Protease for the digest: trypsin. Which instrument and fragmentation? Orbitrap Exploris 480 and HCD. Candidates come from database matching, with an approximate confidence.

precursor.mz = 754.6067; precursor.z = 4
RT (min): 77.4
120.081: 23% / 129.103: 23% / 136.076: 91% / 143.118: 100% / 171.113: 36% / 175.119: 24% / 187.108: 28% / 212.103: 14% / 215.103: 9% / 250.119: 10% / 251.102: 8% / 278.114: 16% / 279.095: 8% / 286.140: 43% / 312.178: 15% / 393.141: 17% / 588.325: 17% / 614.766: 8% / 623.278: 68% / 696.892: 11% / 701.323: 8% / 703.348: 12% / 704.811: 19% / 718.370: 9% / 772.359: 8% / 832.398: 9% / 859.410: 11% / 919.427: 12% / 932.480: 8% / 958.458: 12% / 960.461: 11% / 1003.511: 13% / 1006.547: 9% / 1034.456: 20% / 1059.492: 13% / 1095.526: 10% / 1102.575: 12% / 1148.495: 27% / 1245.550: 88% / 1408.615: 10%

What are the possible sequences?
GLDVEDVKFVINYDYPNS(fo)SEDYIHR (85%); GLDVEDVKFVINYDYPNSS(fo)EDYIHR (5%)

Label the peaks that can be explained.
immonium F = 120.081, immonium Y = 136.076, a2 = 143.118, b2 = 171.113, y1 = 175.119, internal-DV-CO = 187.108, internal-PN = 212.103, internal-DV = 215.103, internal-NY-CO = 250.119, internal-NY = 278.114, b3 = 286.140, y2 = 312.178, internal-NYD = 393.141, y4 = 588.325, y10-NH3^2 = 614.766, y10^2 = 623.278, y5 = 703.348, y11^2 = 704.811, y6 = 832.398, y7 = 919.427, b9 = 1003.511, y8 = 1034.456, b10 = 1102.575, y9 = 1148.495, y10 = 1245.550, y11 = 1408.615

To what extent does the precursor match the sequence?
Compared with the calculated m/z (754.6056), the error amounts to +1.4 ppm.